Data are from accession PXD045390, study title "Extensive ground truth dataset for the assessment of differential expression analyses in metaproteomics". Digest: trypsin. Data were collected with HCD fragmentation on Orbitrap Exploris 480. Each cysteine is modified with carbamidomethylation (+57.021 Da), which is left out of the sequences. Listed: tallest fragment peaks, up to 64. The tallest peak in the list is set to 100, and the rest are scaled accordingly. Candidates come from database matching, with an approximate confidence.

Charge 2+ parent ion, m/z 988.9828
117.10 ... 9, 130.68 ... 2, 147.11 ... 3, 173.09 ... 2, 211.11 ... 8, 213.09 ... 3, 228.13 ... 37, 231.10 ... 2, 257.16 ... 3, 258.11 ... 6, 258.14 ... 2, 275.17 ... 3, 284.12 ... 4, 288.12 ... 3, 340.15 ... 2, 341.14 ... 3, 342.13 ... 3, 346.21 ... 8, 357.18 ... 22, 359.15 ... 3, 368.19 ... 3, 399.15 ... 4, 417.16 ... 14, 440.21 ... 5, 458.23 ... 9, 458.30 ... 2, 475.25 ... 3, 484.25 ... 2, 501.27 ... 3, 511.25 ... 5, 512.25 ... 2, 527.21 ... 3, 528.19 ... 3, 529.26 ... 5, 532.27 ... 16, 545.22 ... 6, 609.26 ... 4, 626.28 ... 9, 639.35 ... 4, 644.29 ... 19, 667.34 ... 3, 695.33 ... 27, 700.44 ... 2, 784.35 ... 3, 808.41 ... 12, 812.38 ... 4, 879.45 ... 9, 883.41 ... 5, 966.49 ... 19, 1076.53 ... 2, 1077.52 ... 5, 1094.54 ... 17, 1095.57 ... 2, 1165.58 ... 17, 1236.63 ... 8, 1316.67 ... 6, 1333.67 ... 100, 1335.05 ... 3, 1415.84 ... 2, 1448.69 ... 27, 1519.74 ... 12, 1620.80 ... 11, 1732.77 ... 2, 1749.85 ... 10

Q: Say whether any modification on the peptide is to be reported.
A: No, none.

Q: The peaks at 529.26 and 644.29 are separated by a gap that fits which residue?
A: The spacing of 115.03 matches aspartate (D), whose residue mass is 115.03.

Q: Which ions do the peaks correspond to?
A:
y1 147.11
int(TA) 173.09
b2-NH3 211.11
int(DP) 213.09
b2 228.13
int(ET) 231.10
int(QE) 258.11
y2-NH3 258.14
y2 275.17
int(ADP) 284.12
int(TAD) 288.12
b3-NH3 340.15
int(QET-H2O) 341.14
y3 346.21
b3 357.18
int(QET) 359.15
int(PAAQ) 368.19
int(ETAD) 417.16
b4-H2O 440.21
b4 458.23
y4 475.25
a5 501.27
b5-H2O 511.25
b5 529.26
y5 532.27
b6-H2O 626.28
b6 644.29
y13++ 667.34
y6 695.33
y7 808.41
b8 812.38
y8 879.45
b9 883.41
y9 966.49
y10-H2O 1076.53
y10-NH3 1077.52
y10 1094.54
y11 1165.58
y12 1236.63
y13-NH3 1316.67
y13 1333.67
y14 1448.69
y15 1519.74
y16 1620.80
y17-NH3 1732.77
y17 1749.85

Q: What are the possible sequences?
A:
* VQETADPAAQSAIYGEAQK (99%)

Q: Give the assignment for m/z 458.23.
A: m/z 458.23 is identified as b4, representing the first 4 residues (VQET), charge 1+.

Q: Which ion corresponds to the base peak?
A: At m/z 1333.67 the ion is y13, which denotes the last 13 residues (PAAQSAIYGEAQK), charge 1+.

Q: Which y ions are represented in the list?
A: y1, y2, y3, y4, y5, y6, y7, y8, y9, y10, y11, y12, y13, y14, y15, y16 and y17.

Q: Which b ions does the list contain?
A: b2, b3, b4, b5, b6, b8 and b9.